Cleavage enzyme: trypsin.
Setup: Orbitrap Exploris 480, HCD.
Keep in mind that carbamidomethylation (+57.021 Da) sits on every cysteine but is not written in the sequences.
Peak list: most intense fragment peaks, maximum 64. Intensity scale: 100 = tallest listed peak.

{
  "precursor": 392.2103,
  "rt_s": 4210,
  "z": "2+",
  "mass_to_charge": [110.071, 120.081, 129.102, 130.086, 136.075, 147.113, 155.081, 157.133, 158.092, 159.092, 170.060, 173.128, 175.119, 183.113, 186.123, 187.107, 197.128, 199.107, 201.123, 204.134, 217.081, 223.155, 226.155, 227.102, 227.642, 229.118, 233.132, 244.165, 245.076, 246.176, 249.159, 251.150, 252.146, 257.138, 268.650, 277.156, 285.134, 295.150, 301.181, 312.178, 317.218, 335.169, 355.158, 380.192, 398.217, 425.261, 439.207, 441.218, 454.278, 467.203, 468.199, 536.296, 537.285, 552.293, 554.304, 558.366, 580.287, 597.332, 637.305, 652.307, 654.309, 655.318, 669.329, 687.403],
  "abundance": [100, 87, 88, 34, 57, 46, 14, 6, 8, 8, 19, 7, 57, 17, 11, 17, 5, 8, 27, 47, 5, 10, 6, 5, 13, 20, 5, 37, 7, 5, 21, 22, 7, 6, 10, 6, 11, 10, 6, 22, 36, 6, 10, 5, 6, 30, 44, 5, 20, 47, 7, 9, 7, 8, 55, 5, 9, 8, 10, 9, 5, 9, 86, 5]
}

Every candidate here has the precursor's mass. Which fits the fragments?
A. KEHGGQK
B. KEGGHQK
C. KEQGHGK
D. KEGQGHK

C; KEQGHGK. Matches (b and y ions) = 3 for A, 3 for B, 6 for C and 3 for D.

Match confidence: fairly high, 95%
Marked peaks: 110.071 [immonium H]; 129.102 [y1-H2O]; 130.086 [y1-NH3]; 147.113 [y1]; 186.123 [y2-H2O]; 187.107 [y2-NH3]; 204.134 [y2]; 398.217 [y4]; 552.293 [a5]; 580.287 [b5]; 637.305 [b6]; 655.318 [y6]